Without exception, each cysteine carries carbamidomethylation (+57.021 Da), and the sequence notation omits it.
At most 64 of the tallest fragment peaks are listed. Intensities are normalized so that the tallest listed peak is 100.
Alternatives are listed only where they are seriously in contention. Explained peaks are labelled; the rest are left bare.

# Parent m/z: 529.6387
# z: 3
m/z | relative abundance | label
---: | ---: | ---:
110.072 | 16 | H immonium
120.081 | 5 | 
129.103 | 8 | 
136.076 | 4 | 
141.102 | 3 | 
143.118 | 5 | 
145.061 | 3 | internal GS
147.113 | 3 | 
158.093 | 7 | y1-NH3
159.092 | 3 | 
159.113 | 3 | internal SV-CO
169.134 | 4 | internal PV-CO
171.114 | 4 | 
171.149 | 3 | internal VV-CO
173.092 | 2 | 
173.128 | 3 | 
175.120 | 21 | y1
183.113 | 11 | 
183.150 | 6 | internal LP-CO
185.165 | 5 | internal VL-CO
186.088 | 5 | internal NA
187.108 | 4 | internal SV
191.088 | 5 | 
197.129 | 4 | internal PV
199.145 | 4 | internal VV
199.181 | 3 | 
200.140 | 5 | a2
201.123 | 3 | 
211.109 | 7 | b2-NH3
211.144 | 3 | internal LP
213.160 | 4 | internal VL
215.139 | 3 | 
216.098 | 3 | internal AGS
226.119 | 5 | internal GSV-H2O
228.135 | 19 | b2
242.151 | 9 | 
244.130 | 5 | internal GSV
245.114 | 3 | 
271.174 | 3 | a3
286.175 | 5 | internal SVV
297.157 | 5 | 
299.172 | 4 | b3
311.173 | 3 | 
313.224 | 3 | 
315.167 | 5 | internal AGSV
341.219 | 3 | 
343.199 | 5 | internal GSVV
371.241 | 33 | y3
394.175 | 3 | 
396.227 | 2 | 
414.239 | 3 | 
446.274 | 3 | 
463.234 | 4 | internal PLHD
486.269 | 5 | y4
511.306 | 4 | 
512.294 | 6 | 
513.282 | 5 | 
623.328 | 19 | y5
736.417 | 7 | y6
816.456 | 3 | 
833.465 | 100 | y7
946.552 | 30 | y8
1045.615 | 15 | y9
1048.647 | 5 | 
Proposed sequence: LNAGSVVLPLHDPVR [99%]
Elemental formula: C71H119N21O20
Calculated mass: 1585.8940 Da
Mass error: +0.2 ppm
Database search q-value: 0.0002
Species: Streptomyces rimosus
Precursor neutral mass: 1585.894 Da

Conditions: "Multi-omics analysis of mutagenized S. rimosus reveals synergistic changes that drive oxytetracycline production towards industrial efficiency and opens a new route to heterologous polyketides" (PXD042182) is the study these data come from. Source organism: Streptomyces rimosus subsp. rimosus. Recorded for this sample: material: cells. Enzyme used for proteolysis: trypsin. The experiment used Q Exactive HF as its mass spectrometer. These are deconvoluted peaks, so an ion of higher charge, the precursor included, can appear at its 1+ m/z.